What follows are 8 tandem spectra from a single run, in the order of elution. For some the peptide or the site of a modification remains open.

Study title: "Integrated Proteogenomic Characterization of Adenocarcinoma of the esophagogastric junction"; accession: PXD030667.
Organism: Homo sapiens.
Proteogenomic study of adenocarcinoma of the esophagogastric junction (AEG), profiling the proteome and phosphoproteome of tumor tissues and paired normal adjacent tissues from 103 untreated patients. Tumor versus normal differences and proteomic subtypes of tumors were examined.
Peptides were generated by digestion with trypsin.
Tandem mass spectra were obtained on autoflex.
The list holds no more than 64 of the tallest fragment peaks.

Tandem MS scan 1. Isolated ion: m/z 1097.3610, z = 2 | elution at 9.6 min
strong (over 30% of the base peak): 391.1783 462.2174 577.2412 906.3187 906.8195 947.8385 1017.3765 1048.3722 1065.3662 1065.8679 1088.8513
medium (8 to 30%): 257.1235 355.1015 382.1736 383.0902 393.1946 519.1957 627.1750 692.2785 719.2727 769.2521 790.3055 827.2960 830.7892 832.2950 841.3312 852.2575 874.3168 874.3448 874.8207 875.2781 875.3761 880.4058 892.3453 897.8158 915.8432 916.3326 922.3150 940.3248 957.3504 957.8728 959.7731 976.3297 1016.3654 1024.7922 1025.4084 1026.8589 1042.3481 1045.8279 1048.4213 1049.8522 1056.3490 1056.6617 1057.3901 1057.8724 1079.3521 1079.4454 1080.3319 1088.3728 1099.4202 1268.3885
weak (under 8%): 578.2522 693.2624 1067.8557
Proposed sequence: SNT(ph)PM(ox)GDKDDDDDDDADEK
Probability: 70%
Also possible: S(ph)NTPM(ox)GDKDDDDDDDADEK - 30%
The peaks do not settle the modification site.
Taxon: Homo sapiens
Fragment matches under the best match:
391.1783  y3
462.2174  y4
577.2412  y5
692.2785  y6
922.3150  y8
906.3187  y16^2
383.0902  b3
627.1750  b5
1042.3481  b9
959.7731  b17^2
874.3168  y16-CH4SO^2
897.8158  y16-NH3^2
947.8385  y17-H3PO4^2
382.1736  b4-H3PO4
355.1015  a3
1048.3722  parent-H3PO4^2
1065.3662  parent-CH4SO^2
1088.3728  parent-H2O^2
1088.8513  parent-NH3^2
874.8207  y16-CH4SO^2 13C
906.8195  y16^2 13C
1065.8679  parent-CH4SO^2 13C

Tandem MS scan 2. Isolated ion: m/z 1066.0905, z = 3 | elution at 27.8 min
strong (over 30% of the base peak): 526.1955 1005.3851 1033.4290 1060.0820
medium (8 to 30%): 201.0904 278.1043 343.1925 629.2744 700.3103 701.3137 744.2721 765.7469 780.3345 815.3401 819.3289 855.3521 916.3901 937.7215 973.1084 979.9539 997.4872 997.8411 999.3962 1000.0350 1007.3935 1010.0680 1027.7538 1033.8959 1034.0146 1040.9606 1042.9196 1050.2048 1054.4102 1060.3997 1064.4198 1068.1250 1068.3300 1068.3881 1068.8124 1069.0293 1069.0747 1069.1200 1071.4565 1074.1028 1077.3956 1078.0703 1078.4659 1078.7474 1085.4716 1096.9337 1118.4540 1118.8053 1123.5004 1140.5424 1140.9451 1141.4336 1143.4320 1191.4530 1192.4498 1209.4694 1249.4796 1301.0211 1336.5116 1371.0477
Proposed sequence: AEGLEEADTGASGC(cam)HSHPEEQPTSIS(ph)PS(ph)R
Probability: 35%
Also possible: AEGLEEADTGASGC(cam)HSHPEEQPTS(ph)IS(ph)PSR - 25%; AEGLEEADTGASGC(cam)HSHPEEQPT(ph)SIS(ph)PSR - 10%; AEGLEEADTGASGC(cam)HSHPEEQPTS(ph)ISPS(ph)R - 10%; other - 20%
The peaks do not settle the modification site.
Fragment matches under the best match:
1140.9451  y20^2
1191.4530  y21^2
999.3962  y27^3
201.0904  b2
629.2744  b6
700.3103  b7
815.3401  b8
916.3901  b9
855.3521  b17^2
1096.9337  b21^2
1068.3881  y18-NH3^2
1371.0477  b26-NH3^2
1033.4290  parent-H3PO4^3
1060.0820  parent-H2O^3
1060.3997  parent-NH3^3

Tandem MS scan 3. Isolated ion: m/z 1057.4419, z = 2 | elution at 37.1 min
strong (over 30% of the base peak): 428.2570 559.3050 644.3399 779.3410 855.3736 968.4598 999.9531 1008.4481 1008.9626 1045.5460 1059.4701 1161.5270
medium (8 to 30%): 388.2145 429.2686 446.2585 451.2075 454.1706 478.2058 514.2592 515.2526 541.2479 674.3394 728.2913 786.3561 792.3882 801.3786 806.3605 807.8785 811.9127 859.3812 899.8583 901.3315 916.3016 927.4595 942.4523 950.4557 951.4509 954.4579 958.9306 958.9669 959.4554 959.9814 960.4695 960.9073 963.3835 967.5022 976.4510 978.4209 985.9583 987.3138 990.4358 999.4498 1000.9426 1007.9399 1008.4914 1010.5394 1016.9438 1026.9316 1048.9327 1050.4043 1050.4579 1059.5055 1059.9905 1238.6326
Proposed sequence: AM(ox)VSPFHS(ph)PPSTPSS(ph)PGVR
Probability: 85%
Also possible: other - 15%
Modified residues: oxidation on M2, phosphorylation on S8 and phosphorylation on S15
Precursor error: -2.3 ppm
Taxon: Homo sapiens
Fragment matches:
428.2570  y4
779.3410  y7
1161.5270  y11
786.3561  b7
1050.4043  b9
806.3605  y15-H3PO4^2
855.3736  b8-H3PO4
1008.4481  parent-H3PO4^2
1048.9327  parent-NH3^2

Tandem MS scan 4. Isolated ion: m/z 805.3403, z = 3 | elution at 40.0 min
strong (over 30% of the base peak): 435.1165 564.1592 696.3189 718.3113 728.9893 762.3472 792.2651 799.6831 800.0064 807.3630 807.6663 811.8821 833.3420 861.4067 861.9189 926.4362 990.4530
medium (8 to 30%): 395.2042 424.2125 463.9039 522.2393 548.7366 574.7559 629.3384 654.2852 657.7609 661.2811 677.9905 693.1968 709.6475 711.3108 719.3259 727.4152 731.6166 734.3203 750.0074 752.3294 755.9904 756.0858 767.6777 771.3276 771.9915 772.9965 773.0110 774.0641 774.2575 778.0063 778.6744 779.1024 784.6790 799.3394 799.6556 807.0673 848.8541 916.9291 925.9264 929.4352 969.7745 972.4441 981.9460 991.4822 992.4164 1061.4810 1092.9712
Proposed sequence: DDGM(ox)EEVVGHTQGPLDGSLY(ph)AK
Probability: 90%
Modified residues: oxidation on M4 and phosphorylation on Y20
Precursor error: -6.4 ppm
Taxon: Homo sapiens
Fragment matches:
661.2811  y5
718.3113  y6
833.3420  y7
522.2393  y9^2
762.3472  y14^2
811.8821  y15^2
861.4067  y16^2
925.9264  y17^2
990.4530  y18^2
709.6475  y19^3
435.1165  b4
564.1592  b5
693.1968  b6
792.2651  b7
657.7609  b12^2
848.8541  b16^2
916.9291  y17-H2O^2
981.9460  y18-NH3^2
774.2575  b7-H2O
799.3394  parent-H2O^3
799.6556  parent-NH3^3
395.2042  internal VGHT
926.4362  y17^2 13C

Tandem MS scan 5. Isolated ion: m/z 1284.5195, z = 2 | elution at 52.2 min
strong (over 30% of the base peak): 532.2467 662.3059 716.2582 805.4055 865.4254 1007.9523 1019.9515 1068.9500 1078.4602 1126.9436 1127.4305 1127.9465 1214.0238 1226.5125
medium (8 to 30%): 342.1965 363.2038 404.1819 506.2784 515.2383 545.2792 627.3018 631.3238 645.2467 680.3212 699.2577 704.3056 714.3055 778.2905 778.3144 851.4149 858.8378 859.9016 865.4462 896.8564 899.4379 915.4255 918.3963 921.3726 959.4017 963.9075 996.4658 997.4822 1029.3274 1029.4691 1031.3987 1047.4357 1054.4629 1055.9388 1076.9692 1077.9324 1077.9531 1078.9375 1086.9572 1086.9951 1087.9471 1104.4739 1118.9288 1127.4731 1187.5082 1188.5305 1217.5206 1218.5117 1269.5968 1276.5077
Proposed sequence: LSDPPTS(ph)PSS(ph)PSQMMPHVQTHF
Probability: 25%
Also possible: LSDPPTS(ph)PSSPS(ph)QMMPHVQTHF - 15%; LSDPPTS(ph)PS(ph)SPSQMMPHVQTHF - 10%; LSDPPTSPS(ph)S(ph)PSQMMPHVQTHF - 10%; other - 40%
The peaks do not settle the modification site.
Fragment matches under the best match:
532.2467  y4
631.3238  y5
865.4254  y7
996.4658  y8
1126.9436  y19^2
778.2905  b7
1077.9531  y19-H3PO4^2
680.3212  b7-H3PO4
1031.3987  b10-H3PO4
1078.4602  y19-H3PO4^2 13C

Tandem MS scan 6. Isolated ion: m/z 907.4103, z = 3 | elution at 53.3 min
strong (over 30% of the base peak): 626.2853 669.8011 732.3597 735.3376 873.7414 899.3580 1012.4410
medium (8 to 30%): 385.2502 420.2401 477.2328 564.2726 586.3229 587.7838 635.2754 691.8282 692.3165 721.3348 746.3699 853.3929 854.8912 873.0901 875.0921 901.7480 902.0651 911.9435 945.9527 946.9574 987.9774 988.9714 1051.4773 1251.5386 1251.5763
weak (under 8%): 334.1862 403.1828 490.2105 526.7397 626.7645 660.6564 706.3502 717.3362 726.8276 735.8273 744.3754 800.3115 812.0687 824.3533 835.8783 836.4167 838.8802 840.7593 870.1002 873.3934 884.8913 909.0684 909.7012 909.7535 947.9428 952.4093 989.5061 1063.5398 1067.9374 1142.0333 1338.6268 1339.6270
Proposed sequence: KSS(ph)VDLNQVSMLSPAALS(ph)PASSSQR
Probability: 45%
Also possible: KS(ph)SVDLNQVSMLSPAALS(ph)PASSSQR - 45%
The peaks do not settle the modification site.
Taxon: Homo sapiens
Fragment matches under the best match:
477.2328  y4
564.2726  y5
732.3597  y7
899.3580  y8
1012.4410  y9
1251.5763  y12
626.2853  y12^2
669.8011  y13^2
824.3533  b7
952.4093  b8
1051.4773  b9
635.2754  b11^2
691.8282  b12^2
735.3376  b13^2
854.8912  b16^2
717.3362  y14-H2O^2
1251.5386  b11-H2O
626.7645  b11-NH3^2
726.8276  b13-NH3^2
945.9527  b18-H3PO4^2
901.7480  parent-NH3^3

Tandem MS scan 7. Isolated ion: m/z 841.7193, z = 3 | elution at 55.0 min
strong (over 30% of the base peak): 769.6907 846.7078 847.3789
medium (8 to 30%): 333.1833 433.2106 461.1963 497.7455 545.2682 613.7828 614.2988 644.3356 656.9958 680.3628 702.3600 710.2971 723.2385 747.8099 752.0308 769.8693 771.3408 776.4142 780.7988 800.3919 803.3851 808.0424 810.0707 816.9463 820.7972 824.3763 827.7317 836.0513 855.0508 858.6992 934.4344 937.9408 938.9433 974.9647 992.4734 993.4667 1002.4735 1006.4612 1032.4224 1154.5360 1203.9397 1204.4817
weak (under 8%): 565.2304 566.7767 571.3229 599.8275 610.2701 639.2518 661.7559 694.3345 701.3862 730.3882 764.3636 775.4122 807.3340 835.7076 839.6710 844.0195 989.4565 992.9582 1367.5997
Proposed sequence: ESPFSTSAS(ph)PLLSGSQHFDVPPR
Probability: 30%
Also possible: ESPFSTSASPLLSGS(ph)QHFDVPPR - 20%; ESPFSTS(ph)ASPLLSGSQHFDVPPR - 5%; other - 45%
The peaks do not settle the modification site.
Fragment matches under the best match:
730.3882  y6
775.4122  y14^2
937.9408  y17^2
461.1963  b4
433.2106  a4
835.7076  parent-H2O^3
836.0513  parent-NH3^3

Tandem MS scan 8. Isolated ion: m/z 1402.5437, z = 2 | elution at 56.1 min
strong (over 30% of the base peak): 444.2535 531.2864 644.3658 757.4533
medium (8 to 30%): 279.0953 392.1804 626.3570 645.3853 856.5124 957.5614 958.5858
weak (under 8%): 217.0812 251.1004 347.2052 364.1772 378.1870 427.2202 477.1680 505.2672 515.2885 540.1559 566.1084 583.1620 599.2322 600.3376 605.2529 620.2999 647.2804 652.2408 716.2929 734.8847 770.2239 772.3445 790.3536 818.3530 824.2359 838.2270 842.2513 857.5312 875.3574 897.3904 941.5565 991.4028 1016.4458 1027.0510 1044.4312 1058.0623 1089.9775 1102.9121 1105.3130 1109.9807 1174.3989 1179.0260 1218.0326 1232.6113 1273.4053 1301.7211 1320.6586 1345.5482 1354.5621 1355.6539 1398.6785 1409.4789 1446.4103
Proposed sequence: DYILDS(ph)EGDSDDS(ph)C(cam)DTVILSPTAR
Probability: 45%
Also possible: DYILDSEGDS(ph)DDS(ph)C(cam)DTVILSPTAR - 35%; DYILDS(ph)EGDS(ph)DDSC(cam)DTVILSPTAR - 20%
The peaks do not settle the modification site.
Taxon: Homo sapiens
Fragment matches under the best match:
347.2052  y3
444.2535  y4
531.2864  y5
644.3658  y6
757.4533  y7
856.5124  y8
957.5614  y9
1232.6113  y11
279.0953  b2
392.1804  b3
505.2672  b4
620.2999  b5
427.2202  y4-NH3
626.3570  y6-H2O
818.3530  b7-H3PO4
875.3574  b8-H3PO4
251.1004  a2
217.0812  internal DT